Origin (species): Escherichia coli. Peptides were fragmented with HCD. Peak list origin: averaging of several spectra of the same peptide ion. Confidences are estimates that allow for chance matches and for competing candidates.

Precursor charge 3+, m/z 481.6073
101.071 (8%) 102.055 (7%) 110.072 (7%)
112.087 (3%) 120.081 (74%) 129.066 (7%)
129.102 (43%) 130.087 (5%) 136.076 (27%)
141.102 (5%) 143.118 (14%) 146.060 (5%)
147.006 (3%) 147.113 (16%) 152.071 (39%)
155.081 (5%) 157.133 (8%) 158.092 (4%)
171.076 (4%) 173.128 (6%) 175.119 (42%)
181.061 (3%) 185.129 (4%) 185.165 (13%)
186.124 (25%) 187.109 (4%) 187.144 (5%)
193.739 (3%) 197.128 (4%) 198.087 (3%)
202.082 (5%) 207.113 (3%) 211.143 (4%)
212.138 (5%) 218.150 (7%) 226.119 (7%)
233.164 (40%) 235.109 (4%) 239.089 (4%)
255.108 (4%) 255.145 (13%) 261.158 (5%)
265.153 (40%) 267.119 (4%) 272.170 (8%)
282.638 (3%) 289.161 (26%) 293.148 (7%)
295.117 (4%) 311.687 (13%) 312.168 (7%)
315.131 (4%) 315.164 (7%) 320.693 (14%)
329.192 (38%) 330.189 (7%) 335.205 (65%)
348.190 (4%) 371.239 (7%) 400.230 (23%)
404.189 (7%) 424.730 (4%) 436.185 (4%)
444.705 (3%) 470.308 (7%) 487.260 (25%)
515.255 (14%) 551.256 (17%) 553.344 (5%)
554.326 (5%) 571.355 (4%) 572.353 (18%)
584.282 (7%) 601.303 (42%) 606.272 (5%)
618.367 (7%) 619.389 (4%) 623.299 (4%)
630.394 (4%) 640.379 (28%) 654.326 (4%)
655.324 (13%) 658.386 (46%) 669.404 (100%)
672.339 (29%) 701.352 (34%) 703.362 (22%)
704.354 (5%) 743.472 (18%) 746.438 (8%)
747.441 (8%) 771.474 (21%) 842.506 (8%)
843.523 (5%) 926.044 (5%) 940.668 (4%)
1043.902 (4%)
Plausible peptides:
1. RTLVTSIANSAPGR (98%)
Modified residues: none | Elemental formula: C60H107N21O20 | Calculated monoisotopic mass: 1441.8001 Da | Matched intensity: 32% | Protein: NADH-quinone oxidoreductase subunit L (nuoL, P33607) | Taxon: Escherichia coli | Stretches of unproven order: R1-L3, P12-G13
Interpreted peaks: 658.386 b6, 601.303 y6, 175.119 y1, 329.192 y3, 672.339 y7, 640.379 b6-H2O, 186.124 b3++, 487.260 y5, 400.230 y4, 771.474 b7, 743.472 a7, 320.693 b6-H2O++, 842.506 b8, 371.239 b3, 226.119 int. APG, 470.308 b4, 312.168 y3-NH3, 584.282 y6-NH3, 554.326 b5-NH3, 843.523 b8 isotope, 553.344 b5-H2O, 158.092 y1-NH3, 654.326 y7-H2O, 571.355 b5, 630.394 a6, 112.087 imm. R-NH3